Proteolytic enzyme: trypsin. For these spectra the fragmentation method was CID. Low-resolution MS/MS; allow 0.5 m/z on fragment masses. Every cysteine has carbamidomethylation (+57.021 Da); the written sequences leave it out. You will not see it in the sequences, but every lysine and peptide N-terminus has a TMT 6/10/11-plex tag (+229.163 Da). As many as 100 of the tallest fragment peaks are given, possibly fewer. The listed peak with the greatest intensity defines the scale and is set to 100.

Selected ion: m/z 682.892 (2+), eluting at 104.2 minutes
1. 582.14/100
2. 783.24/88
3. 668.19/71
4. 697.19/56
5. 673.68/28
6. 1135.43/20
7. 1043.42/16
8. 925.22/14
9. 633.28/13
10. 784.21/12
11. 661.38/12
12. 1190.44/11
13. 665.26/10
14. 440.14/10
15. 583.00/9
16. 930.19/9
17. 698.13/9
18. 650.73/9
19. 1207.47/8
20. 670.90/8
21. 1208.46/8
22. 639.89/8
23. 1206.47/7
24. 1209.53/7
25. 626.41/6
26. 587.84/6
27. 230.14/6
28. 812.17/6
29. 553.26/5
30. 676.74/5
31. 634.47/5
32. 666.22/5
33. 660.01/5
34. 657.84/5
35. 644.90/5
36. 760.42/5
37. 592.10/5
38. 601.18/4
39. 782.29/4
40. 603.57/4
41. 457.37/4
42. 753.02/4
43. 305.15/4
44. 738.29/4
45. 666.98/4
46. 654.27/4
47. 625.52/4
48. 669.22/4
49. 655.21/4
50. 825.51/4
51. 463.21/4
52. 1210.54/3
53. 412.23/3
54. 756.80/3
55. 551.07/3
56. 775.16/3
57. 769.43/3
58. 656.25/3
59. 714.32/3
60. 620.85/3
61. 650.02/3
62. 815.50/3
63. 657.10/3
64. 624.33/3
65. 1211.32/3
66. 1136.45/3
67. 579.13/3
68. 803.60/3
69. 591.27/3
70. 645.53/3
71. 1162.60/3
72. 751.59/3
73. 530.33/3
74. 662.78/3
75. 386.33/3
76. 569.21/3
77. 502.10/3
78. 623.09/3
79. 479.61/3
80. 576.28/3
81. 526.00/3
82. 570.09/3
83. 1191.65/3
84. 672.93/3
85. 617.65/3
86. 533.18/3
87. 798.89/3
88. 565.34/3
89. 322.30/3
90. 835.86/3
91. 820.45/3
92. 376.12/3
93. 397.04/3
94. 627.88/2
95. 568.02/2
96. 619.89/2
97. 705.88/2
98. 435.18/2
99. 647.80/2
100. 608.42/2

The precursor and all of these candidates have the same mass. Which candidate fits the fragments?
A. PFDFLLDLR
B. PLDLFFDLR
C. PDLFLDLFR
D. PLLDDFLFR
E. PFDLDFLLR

It is D, PLLDDFLFR. The matched b and y ions number 1 for A, 7 for B, 6 for C, 14 for D and 1 for E.

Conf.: near certain
Peak labels:
ion	m/z
y3	435.18
b2	440.14
b3	553.26
y4	582.14
y4 isotope	583.00
b4	668.19
b4 isotope	669.22
precursor-H2O^2	673.68
y5	697.19
y5 isotope	698.13
b5	783.24
b5 isotope	784.21
y6	812.17
y7	925.22
b6	930.19
b7	1043.42
b8	1190.44